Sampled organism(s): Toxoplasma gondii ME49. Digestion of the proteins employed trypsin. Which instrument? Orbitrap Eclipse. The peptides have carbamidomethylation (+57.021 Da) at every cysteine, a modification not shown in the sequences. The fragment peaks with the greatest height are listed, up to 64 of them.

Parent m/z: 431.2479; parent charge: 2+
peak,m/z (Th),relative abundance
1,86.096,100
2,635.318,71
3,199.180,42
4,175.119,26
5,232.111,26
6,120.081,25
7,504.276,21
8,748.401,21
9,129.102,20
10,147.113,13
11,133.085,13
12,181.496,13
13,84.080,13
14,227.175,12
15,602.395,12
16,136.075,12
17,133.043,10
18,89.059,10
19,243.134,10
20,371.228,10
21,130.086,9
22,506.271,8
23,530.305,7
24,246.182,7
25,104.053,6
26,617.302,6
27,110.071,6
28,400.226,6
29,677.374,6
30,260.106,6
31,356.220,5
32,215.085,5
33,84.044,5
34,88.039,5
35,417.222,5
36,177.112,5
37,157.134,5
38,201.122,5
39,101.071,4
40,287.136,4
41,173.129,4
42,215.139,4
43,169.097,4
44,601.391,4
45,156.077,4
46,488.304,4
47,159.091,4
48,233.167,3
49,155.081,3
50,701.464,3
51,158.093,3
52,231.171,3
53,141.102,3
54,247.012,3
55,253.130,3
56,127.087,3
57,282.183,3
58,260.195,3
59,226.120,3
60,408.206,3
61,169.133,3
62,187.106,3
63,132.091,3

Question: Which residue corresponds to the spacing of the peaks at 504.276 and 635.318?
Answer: A residue mass of 131.040, that of methionine (M), matches the observed gap of 131.042.

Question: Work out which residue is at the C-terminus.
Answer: R (arginine).

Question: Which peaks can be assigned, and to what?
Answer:
| m/z | ion |
|---|---|
| 175.119 | y1 +R |
| 504.276 | y4 +SIE |
| 635.318 | y5 +M |
| 748.401 | y6 +L |
| 227.175 | b2 +LL |
| 158.093 | y1-NH3 |
| 287.136 | y2-NH3 |
| 617.302 | y5-H2O |
| 199.180 | a2 |
| 173.129 | SI-CO internal |
| 201.122 | SI internal |
| 215.139 | IE-CO internal |
| 243.134 | IE internal |
| 84.044 | immonium E-H2O |
| 86.096 | immonium L/I |
| 104.053 | immonium M |

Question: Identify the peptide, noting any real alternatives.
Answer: LLMSIER - 95%